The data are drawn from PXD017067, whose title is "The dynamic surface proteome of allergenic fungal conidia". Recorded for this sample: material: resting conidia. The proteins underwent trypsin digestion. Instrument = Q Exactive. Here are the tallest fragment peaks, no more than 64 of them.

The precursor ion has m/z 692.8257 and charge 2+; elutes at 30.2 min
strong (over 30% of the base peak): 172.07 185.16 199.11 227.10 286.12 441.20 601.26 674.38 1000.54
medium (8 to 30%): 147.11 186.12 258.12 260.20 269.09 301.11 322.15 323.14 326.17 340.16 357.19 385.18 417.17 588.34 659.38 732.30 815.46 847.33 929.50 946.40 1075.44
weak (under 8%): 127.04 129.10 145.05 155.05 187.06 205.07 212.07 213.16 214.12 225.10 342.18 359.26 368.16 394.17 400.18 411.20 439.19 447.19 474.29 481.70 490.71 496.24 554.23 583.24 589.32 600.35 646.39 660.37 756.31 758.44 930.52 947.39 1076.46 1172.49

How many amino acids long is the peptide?
Peptide length = 13 residues.

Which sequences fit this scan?
1. VIPEVDMPSHSSS (very strong, 99%)

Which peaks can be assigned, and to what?
mz,ion
185.16,a2
213.16,b2
322.15,int PSH
326.17,int PEV
417.17,y4
441.20,int PEVD
583.24,y6-H2O
601.26,y6
732.30,y7
847.33,y8
946.40,y9
1075.44,y10
1172.49,y11

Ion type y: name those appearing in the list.
y4, y6, y7, y8, y9, y10 and y11.